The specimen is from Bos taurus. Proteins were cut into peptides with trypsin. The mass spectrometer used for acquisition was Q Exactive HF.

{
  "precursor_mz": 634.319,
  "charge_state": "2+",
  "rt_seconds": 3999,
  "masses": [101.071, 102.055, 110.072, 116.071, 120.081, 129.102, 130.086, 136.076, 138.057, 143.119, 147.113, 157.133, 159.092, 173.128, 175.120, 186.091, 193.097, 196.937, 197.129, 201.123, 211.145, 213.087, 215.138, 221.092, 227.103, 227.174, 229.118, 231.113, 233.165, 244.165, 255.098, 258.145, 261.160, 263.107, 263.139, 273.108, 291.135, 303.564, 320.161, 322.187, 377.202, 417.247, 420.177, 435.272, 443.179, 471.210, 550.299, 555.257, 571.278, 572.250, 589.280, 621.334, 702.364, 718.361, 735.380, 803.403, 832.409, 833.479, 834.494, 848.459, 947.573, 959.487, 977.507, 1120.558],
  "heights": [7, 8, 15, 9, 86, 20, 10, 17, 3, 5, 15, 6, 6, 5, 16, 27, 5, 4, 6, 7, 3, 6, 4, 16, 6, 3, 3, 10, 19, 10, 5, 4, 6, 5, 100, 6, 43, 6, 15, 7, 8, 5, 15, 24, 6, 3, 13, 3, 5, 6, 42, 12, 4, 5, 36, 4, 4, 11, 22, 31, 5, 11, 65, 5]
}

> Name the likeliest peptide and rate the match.
FE(+14.02)ELNADLFR
Confidence: fairly high
Could also be: none close

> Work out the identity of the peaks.
- 175.12: y1
- 322.19: y2
- 435.27: y3
- 550.30: y4
- 621.33: y5
- 735.38: y6
- 848.46: y7
- 977.51: y8
- 1120.56: y9
- 291.14: b2
- 420.18: b3
- 959.49: y8-H2O
- 263.14: a2
- 201.12: internal DL-CO
- 229.12: internal DL
- 233.17: internal LF-CO
- 255.10: internal E(+14.02)E-H2O
- 261.16: internal LF
- 273.11: internal E(+14.02)E
- 102.06: immonium E
- 120.08: immonium F

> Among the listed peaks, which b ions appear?
b2 and b3.

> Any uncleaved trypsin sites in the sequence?
No site was missed.